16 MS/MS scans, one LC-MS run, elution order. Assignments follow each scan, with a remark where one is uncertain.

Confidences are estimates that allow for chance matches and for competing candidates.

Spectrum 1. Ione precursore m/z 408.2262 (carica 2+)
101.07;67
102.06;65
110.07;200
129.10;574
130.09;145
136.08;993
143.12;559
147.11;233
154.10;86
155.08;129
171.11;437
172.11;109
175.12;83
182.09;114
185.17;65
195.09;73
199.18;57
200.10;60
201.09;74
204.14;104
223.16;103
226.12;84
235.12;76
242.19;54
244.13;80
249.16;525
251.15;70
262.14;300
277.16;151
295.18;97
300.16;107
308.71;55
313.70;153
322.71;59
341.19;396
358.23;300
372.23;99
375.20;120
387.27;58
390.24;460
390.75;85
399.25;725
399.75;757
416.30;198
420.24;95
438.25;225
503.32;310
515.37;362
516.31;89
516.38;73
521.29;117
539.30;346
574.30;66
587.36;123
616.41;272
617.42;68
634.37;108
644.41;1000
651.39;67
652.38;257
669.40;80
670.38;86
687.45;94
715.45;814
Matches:
1) YLTPHGK [99%]
Annotation: 110.07: imm. H; 129.10: y1-H2O+; 130.09: y1-NH3+; 136.08: imm. Y; 147.11: y1+; 204.14: y2+; 249.16: a2+; 277.16: b2+; 341.19: y3+; 420.24: y4-H2O+; 438.25: y4+; 521.29: y5-H2O+; 539.30: y5+; 634.37: y6-H2O+; 652.38: y6+

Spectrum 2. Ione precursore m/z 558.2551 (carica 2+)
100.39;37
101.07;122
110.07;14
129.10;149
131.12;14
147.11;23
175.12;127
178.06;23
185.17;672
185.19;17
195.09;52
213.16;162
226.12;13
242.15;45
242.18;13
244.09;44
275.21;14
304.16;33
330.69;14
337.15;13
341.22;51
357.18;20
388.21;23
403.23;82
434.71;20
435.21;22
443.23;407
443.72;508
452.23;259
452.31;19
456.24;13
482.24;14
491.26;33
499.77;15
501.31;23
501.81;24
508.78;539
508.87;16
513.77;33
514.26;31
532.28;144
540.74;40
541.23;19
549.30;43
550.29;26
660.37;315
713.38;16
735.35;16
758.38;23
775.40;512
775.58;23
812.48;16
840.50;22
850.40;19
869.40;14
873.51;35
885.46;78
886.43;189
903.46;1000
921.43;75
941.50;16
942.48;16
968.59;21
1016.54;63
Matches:
1) GHADNAFNNR [90%]
Annotation: 110.07: imm. H; 175.12: y1+; 195.09: b2+; 550.29: y4+; 735.35: y6+; 850.40: y7+; 921.43: y8+
Probably mixed in: VIQDKEVER, charge 2, m/z 558.31; its peaks: 213.16: b2+; 304.16: y2+; 341.22: b3+; 403.23: y3+; 532.28: y4+; 660.37: y5+; 713.38: b6+; 775.40: y6+; 903.46: y7+; 941.50: b8+; 1016.54: y8+

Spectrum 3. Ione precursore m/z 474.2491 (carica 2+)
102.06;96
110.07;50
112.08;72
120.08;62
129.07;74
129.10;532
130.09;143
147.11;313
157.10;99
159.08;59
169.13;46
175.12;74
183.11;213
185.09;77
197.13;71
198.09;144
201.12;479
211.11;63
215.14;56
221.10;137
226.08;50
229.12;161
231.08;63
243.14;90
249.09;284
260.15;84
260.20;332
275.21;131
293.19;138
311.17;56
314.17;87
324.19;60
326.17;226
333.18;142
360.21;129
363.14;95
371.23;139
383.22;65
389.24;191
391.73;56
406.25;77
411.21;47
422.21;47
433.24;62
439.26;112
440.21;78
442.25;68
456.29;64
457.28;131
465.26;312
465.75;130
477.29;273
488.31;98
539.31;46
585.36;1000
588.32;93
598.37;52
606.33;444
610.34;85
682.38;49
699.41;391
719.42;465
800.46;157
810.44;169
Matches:
1) M[Oxidation]TNPVELK [99%]
Annotation: 102.06: imm. E; 129.10: y1-H2O+; 130.09: y1-NH3+; 147.11: y1+; 185.09: b2-CH4SO+; 221.10: a2+; 231.08: b2-H2O+; 249.09: b2+; 260.20: y2+; 293.19: y5++; 311.17: internal-NPV; 326.17: internal-PVE; 363.14: b3+; 371.23: y3-H2O+; 389.24: y3+; 391.73: y7-H2O++; 439.26: internal-PVEL; 442.25: parent-CH4SO++; 488.31: y4+; 585.36: y5+; 682.38: y6-NH3+; 699.41: y6+; 800.46: y7+

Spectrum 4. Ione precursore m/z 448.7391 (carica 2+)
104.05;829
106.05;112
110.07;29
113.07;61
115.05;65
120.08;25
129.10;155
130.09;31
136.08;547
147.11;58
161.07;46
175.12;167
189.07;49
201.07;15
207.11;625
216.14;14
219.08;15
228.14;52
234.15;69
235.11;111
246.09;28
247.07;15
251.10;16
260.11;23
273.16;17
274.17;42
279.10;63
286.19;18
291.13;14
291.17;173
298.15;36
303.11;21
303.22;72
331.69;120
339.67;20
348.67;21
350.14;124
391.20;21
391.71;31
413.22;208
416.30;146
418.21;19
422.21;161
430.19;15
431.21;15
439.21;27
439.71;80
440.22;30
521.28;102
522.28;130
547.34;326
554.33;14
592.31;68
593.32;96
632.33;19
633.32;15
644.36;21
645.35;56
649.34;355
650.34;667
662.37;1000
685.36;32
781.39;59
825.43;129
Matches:
1) AYDMLKR [99%]
Annotation: 104.05: imm. M; 136.08: imm. Y; 175.12: y1+; 207.11: a2+; 219.08: internal-DM-CO; 235.11: b2+; 247.07: internal-DM; 251.10: internal-YD-CO; 274.17: y4++; 279.10: internal-YD; 286.19: y2-NH3+; 303.22: y2+; 331.69: y5++; 350.14: b3+; 413.22: y6++; 416.30: y3+; 547.34: y4+; 644.36: y5-H2O+; 645.35: y5-NH3+; 662.37: y5+; 825.43: y6+
Probably mixed in: GGMGAVMGSK, charge 2, m/z 447.71; its peaks: 115.05: b2+; 147.11: y1+; 234.15: y2+; 246.09: b3+; 291.17: y3+; 303.11: b4+; 422.21: y4+; 521.28: y5+; 592.31: y6+; 649.34: y7+

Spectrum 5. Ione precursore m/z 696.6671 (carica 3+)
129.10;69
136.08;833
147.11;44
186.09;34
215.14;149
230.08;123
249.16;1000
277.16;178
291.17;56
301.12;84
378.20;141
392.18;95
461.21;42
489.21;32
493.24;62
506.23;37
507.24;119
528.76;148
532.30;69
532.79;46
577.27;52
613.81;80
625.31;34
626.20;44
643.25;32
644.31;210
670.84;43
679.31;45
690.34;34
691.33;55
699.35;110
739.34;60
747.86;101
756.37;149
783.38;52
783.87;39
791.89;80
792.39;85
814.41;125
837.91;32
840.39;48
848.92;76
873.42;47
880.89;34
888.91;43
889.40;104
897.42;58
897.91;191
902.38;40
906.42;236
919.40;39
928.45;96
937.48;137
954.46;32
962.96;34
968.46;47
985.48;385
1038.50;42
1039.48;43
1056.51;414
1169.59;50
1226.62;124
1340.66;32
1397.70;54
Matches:
1) YIDNANGNGLAGNGLHESGSK [99%]
Annotation: 129.10: y1-H2O+; 136.08: imm. Y; 147.11: y1+; 186.09: internal-NA; 230.08: internal-DN; 249.16: a2+; 277.16: b2+; 291.17: y3+; 301.12: internal-DNA; 378.20: y4+; 392.18: b3+; 493.24: y10++; 506.23: b4+; 507.24: y5+; 528.76: y11++; 577.27: b5+; 613.81: y13++; 644.31: y6+; 670.84: y14++; 690.34: y15-H2O++; 699.35: y15++; 747.86: y16-NH3++; 756.37: y16++; 783.38: y17-NH3++; 791.89: y17++; 792.39: y17++ 13C; 814.41: y8+; 840.39: y18-NH3++; 848.92: y18++; 897.42: y19-H2O++; 897.91: y19-NH3++; 902.38: b9-NH3+; 906.42: y19++; 919.40: b9+; 928.45: y9+; 954.46: y20-NH3++; 962.96: y20++; 985.48: y10+; 1038.50: y11-H2O+; 1039.48: y11-NH3+; 1056.51: y11+; 1169.59: y12+; 1226.62: y13+; 1340.66: y14+; 1397.70: y15+

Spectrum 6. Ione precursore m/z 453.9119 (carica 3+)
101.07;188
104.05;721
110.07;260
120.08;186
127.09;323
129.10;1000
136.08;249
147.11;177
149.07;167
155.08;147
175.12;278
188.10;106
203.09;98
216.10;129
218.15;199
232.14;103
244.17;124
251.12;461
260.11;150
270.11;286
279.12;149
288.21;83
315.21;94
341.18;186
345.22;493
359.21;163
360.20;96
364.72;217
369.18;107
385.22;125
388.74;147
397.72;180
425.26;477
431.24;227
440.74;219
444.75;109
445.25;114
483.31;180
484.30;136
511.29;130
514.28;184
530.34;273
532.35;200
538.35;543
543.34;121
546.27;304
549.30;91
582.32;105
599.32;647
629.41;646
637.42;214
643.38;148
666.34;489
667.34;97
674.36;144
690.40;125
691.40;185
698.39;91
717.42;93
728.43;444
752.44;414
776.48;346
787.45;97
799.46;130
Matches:
1) MQVAMAPGKLDAK [90%]
Annotation: 101.07: imm. Q; 104.05: imm. M; 129.10: y1-H2O+; 147.11: y1+; 218.15: y2+; 260.11: b2+; 364.72: y7++; 514.28: b10++; 728.43: y7+; 799.46: y8+
Probably mixed in: LVRNPHYFLKDAQGR, charge 4, m/z 454.25; its peaks: 175.12: y1+; 232.14: y2+; 360.20: y3+; 431.24: y4+; 546.27: y5+; 674.36: y6+; 717.42: b6+; 787.45: y7+

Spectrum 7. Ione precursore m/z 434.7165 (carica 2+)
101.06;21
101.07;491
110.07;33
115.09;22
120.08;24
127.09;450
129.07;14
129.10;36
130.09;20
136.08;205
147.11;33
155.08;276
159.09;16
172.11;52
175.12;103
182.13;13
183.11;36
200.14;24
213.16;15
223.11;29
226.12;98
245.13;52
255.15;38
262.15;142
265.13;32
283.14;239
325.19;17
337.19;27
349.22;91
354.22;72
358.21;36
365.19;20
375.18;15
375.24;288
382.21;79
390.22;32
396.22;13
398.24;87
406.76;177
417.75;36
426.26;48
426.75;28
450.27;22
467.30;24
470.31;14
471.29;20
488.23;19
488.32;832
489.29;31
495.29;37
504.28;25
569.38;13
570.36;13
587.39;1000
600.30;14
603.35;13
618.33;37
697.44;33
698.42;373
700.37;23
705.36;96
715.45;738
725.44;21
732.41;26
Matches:
1) YSEVGWK [90%]
Annotation: 129.10: y1-H2O+; 130.09: y1-NH3+; 136.08: imm. Y; 147.11: y1+; 159.09: imm. W; 223.11: a2+; 390.22: y3+; 489.29: y4+; 618.33: y5+; 705.36: y6+
Probably mixed in: GPQVLLSR, charge 2, m/z 435.26; its peaks: 155.08: b2+; 175.12: y1+; 262.15: y2+; 283.14: b3+; 375.24: y3+; 382.21: b4+; 488.32: y4+; 495.29: b5+; 587.39: y5+; 715.45: y6+

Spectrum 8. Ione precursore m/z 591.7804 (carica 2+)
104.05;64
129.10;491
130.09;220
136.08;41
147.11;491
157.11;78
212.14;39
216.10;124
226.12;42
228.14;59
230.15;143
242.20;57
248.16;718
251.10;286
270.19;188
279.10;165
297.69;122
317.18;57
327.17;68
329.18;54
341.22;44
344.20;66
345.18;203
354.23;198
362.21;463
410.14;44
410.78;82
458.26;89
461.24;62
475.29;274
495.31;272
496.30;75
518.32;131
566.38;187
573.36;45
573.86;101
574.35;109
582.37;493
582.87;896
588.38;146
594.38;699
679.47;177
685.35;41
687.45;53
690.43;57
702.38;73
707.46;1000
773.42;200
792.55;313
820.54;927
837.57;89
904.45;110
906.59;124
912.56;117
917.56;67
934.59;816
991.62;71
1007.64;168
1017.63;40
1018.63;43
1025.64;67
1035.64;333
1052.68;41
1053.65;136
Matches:
1) DYMAQINEAK [90%]
Annotation: 104.05: imm. M; 129.10: y1-H2O+; 130.09: y1-NH3+; 136.08: imm. Y; 147.11: y1+; 251.10: a2+; 279.10: b2+; 329.18: y3-H2O+; 410.14: b3+; 461.24: y4+; 685.35: y6-NH3+; 702.38: y6+; 773.42: y7+; 904.45: y8+
Probably mixed in: RLPQVLLNTK, charge 2, m/z 591.37; its peaks: 248.16: y2+; 270.19: b2+; 362.21: y3+; 475.29: y4+; 495.31: b4+; 588.38: y5+; 594.38: b5+; 687.45: y6+; 707.46: b6+; 820.54: b7+; 912.56: y8+; 934.59: b8+; 1025.64: y9+; 1035.64: b9+

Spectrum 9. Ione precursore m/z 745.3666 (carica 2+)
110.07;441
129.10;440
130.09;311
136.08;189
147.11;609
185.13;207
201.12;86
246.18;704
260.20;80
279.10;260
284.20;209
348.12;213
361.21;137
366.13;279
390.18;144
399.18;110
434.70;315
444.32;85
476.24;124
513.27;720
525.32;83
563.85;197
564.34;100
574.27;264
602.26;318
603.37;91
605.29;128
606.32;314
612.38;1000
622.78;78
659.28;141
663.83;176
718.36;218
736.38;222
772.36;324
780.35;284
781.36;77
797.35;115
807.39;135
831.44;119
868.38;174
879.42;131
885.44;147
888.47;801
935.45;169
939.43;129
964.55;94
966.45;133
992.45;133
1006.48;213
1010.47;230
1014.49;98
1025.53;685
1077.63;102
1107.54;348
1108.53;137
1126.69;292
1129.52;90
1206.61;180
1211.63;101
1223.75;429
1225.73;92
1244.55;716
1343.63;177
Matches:
1) YDSVHGILEDDVK [99%]
Annotation: 110.07: imm. H; 129.10: y1-H2O+; 130.09: y1-NH3+; 136.08: imm. Y; 147.11: y1+; 246.18: y2+; 279.10: b2+; 284.20: internal-GIL; 348.12: b3-H2O+; 361.21: y3+; 366.13: b3+; 476.24: y4+; 513.27: y9++; 574.27: a5+; 602.26: b5+; 605.29: y5+; 606.32: y11++; 622.78: b11++; 659.28: b6+; 663.83: y12++; 718.36: y6+; 772.36: b7+; 831.44: y7+; 885.44: b8+; 888.47: y8+; 1014.49: b9+; 1025.53: y9+; 1129.52: b10+; 1211.63: y11+; 1244.55: b11+; 1343.63: b12+
Probably mixed in: GPGAQGGGSQAAAPPGTALKDIAIK, charge 3, m/z 745.07; its peaks: 260.20: y2+; 444.32: y4+; 797.35: b10+; 939.43: b12+; 1010.47: b13+; 1126.69: y11+; 1223.75: y12+

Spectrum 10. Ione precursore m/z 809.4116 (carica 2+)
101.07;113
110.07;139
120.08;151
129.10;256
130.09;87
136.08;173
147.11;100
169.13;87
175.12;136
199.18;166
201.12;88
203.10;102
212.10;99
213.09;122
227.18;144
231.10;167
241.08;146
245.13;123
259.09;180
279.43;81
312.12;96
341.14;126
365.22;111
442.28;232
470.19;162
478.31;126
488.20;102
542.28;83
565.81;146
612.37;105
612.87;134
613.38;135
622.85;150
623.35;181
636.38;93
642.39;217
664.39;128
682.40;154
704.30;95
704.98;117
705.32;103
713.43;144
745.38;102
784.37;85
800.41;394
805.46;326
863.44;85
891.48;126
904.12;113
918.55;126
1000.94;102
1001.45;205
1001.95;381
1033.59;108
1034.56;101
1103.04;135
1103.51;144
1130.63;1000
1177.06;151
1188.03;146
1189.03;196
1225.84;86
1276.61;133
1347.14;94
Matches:
1) EEAGTPDIYSLPAVR [99%]
Annotation: 136.08: imm. Y; 175.12: y1+; 231.10: a2+; 241.08: b2-H2O+; 259.09: b2+; 312.12: b3-H2O+; 442.28: y4+; 470.19: b5-H2O+; 488.20: b5+; 565.81: y10++; 642.39: y6+; 800.41: parent-H2O++; 805.46: y7+; 918.55: y8+; 1130.63: y10+

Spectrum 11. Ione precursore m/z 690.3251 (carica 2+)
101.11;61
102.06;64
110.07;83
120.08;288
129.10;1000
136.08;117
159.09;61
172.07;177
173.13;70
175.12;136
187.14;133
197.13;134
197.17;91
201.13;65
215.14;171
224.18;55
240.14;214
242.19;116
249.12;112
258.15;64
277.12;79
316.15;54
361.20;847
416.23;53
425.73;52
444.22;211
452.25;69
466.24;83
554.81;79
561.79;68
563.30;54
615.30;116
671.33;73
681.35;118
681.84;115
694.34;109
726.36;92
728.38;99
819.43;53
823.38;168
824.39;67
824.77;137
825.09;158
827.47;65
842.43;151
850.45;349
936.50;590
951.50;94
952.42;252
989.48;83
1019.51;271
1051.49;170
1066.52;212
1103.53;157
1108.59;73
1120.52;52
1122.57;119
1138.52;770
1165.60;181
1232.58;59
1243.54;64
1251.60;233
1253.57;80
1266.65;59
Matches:
1) FENFNLNYYR [90%]
Annotation: 102.06: imm. E; 120.08: imm. F; 136.08: imm. Y; 175.12: y1+; 249.12: a2+; 277.12: b2+; 615.30: y4+; 728.38: y5+; 842.43: y6+; 989.48: y7+; 1103.53: y8+; 1232.58: y9+
Probably mixed in: KLSVEEFADWR, charge 2, m/z 690.36; its peaks: 242.19: b2+; 361.20: y2+; 823.38: y6+; 952.42: y7+; 1019.51: b9+; 1051.49: y8+; 1138.52: y9+; 1251.60: y10+

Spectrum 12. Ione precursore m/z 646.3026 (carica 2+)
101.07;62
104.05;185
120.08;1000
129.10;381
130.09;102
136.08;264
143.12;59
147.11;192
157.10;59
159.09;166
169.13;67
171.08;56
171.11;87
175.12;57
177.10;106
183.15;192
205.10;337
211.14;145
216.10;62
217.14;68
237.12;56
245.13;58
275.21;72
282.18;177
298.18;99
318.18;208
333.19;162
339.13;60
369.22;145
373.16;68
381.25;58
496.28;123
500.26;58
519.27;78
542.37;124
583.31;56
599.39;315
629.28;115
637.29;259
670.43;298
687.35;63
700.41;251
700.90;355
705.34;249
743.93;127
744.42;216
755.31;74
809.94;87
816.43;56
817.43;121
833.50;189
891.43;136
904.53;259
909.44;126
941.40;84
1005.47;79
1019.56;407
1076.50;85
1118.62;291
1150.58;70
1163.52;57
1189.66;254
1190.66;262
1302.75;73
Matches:
1) QSANWGEWWK [99%]
Annotation: 101.07: a1+; 129.10: y1-H2O+; 130.09: y1-NH3+; 147.11: y1+; 159.09: imm. W; 216.10: b2+; 333.19: y2+; 519.27: y3+; 637.29: parent-H2O++; 705.34: y5+; 755.31: b7-H2O+; 891.43: y6+; 941.40: b8-H2O+; 1005.47: y7+; 1076.50: y8+; 1163.52: y9+

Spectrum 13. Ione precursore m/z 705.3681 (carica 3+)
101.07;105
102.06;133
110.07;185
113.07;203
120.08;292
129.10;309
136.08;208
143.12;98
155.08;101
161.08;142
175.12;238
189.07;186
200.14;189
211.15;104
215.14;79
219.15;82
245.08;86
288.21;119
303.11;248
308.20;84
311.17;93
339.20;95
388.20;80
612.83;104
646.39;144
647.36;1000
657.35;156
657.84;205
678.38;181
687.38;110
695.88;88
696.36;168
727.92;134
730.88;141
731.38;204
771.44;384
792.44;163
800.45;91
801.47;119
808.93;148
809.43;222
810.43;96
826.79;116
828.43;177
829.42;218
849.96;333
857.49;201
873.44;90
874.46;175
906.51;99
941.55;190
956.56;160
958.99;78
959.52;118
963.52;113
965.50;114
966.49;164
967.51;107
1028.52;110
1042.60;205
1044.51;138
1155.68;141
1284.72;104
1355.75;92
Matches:
1) GMNIDEVAELTGLPKEEIR [99%]
Annotation: 102.06: imm. E; 161.08: a2+; 175.12: y1+; 189.07: b2+; 288.21: y2+; 303.11: b3+; 678.38: y12++; 727.92: y13++; 771.44: y6+; 792.44: y14++; 849.96: y15++; 941.55: y8+; 963.52: y17++; 1042.60: y9+; 1155.68: y10+; 1284.72: y11+; 1355.75: y12+

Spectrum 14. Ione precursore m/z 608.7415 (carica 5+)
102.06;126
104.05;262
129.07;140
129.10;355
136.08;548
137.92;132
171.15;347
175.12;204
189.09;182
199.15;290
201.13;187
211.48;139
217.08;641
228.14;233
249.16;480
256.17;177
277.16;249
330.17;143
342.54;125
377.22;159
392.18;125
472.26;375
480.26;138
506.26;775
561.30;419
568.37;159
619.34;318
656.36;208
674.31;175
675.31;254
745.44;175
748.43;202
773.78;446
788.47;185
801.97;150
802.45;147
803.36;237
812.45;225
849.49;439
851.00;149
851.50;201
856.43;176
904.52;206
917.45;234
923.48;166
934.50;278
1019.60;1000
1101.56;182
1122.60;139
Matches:
1) TDIYLDPLIKPLGVNHKFGAEVLETTR [90%]
Annotation: 102.06: imm. E; 136.08: imm. Y; 175.12: y1+; 189.09: a2+; 217.08: b2+; 330.17: b3+; 377.22: y3+; 392.18: internal-DIY; 506.26: y4+; 619.34: y5+; 773.78: y21+++; 934.50: y17++; 1122.60: y10+
Probably mixed in: GAVLTAPLAILESDPEAR, charge 3, m/z 608.34; its peaks: 129.07: b2+; 228.14: b3+; 472.26: y4+; 674.31: y6+; 803.36: y7+

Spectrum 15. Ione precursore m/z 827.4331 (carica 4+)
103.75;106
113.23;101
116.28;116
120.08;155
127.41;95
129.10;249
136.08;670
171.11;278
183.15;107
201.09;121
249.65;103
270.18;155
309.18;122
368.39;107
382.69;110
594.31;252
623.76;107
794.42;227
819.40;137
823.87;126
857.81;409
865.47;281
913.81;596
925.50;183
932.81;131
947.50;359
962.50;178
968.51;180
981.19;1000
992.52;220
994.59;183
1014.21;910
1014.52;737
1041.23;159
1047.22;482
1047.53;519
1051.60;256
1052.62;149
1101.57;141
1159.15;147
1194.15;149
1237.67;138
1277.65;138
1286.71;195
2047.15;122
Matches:
1) LGYAESDPSADVDGLDAARKLAILASLAFNSR [90%]
Annotation: 120.08: imm. F; 136.08: imm. Y; 171.11: b2+; 594.31: y5+; 794.42: y7+; 857.81: y25+++; 865.47: y8+; 1051.60: y20++; 1194.15: y23++; 1237.67: y24++

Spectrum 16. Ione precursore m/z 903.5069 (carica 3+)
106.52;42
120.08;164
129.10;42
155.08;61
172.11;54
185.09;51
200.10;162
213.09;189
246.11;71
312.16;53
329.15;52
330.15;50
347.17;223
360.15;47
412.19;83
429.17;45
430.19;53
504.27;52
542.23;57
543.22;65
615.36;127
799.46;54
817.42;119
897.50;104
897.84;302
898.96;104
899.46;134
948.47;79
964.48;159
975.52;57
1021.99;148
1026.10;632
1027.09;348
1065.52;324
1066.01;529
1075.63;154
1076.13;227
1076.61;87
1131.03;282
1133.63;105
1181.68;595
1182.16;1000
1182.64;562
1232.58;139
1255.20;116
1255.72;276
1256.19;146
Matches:
1) QAFPDVPLMLLRLPGISQVEETVR [60%]
Annotation: 120.08: imm. F; 172.11: a2+; 200.10: b2+; 312.16: internal-PDV; 330.15: b3-NH3+; 347.17: b3+; 504.27: y4+; 542.23: b5-NH3+; 897.50: parent-H2O+++; 897.84: parent-NH3+++; 1026.10: y18++; 1075.63: y19++; 1076.13: y19++ 13C; 1181.68: y21++; 1255.20: y22++

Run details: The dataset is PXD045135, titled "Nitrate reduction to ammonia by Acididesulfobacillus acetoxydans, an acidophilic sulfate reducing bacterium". The sample originates from Acididesulfobacillus acetoxydans. Sample conditions: strain: DSM 29876; material: cells; medium: anoxic basal medium with glycerol and yeast extract; time: mid-exponential phase; treatment: nitrate as electron acceptor (20 mM nitrate). Digestion of the proteins employed trypsin. Fragmentation by HCD; spectra measured on Orbitrap Exploris 480.